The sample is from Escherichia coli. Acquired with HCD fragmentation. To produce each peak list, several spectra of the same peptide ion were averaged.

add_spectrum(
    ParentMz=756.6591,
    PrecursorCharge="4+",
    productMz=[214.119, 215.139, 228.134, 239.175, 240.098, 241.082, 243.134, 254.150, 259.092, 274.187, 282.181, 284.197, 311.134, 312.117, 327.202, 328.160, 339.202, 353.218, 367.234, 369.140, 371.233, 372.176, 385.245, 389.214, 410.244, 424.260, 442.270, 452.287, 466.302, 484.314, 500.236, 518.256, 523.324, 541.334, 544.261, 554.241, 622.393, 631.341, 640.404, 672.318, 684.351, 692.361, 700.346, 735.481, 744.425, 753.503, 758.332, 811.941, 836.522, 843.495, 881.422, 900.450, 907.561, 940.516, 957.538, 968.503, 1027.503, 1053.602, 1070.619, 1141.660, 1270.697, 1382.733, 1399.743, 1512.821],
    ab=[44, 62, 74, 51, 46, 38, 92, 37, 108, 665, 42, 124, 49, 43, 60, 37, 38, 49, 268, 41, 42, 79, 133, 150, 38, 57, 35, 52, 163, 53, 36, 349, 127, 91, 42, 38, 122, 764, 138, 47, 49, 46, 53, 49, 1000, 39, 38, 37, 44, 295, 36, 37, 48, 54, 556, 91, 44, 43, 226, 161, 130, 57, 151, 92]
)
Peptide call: ALVTVGVLTAEEQ[Deamidated]AQLEEALNVLLEDVR, medium / ALVTVGVLTAEEQAQ[Deamidated]LEEALNVLLEDVR, very low
Protein's organism: Escherichia coli
Fragment ions (best match): {"214.119": "internal-NV", "215.139": "internal-LT", "228.134": "internal-LN", "241.082": "internal-EE-H2O", "243.134": "internal-LE", "259.092": "internal-EE", "274.187": "y2", "284.197": "b3", "327.202": "internal-LNV", "367.234": "b4-H2O", "371.233": "internal-GVLT", "372.176": "internal-LEE", "385.245": "b4", "389.214": "y3", "466.302": "b5-H2O", "484.314": "b5", "500.236": "internal-QLEE", "518.256": "y4", "523.324": "b6-H2O", "541.334": "b6", "622.393": "b7-H2O", "631.341": "y5", "640.404": "b7", "735.481": "b8-H2O", "744.425": "y6", "811.941": "y14-H2O²⁺", "836.522": "b9-H2O", "843.495": "y7", "907.561": "b10-H2O", "940.516": "y8-NH3", "957.538": "y8", "1053.602": "y9-NH3", "1070.619": "y9", "1141.660": "y10", "1270.697": "y11", "1399.743": "y12", "1512.821": "y13"}